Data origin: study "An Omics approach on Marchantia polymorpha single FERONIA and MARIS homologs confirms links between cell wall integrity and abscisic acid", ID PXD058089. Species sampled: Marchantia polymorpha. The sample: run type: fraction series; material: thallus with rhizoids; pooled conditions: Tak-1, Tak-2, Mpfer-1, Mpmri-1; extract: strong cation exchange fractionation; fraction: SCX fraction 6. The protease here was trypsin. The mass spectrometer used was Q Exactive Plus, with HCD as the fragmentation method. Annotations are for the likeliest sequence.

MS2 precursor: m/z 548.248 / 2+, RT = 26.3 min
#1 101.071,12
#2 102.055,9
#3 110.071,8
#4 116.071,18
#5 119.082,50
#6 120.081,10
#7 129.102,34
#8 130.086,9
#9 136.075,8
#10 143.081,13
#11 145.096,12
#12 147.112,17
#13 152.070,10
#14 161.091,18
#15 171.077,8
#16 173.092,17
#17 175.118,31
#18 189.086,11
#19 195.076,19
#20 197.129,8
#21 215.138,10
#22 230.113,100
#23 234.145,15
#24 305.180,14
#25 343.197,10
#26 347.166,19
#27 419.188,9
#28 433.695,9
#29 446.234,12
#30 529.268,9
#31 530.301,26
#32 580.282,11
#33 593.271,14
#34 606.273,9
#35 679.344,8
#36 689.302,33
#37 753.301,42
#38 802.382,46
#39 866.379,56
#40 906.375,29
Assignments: y1 +R 175.118 | y3 +GD 347.166 | y4 +V 446.234 | y5 +M(+15.99) 593.271 | y6 +C(+57.02) 753.301 | y7 +I 866.379 | y7++ 433.695 | b2 +TQ 230.113 | b3 +I 343.197 | y5-CH4SO 529.268 | y6-CH4SO 689.302 | y7-CH4SO 802.382 | imm. Q 101.071
Peptide candidates:
- TQIC(+57.02)M(+15.99)VGDR: 0.99
Mods: carbamidomethylation on C4 and oxidation on M5
Calculated monoisotopic mass: 1094.4849 Da
Bonds covered: 6 of 8
Precursor neutral mass: 1094.481 Da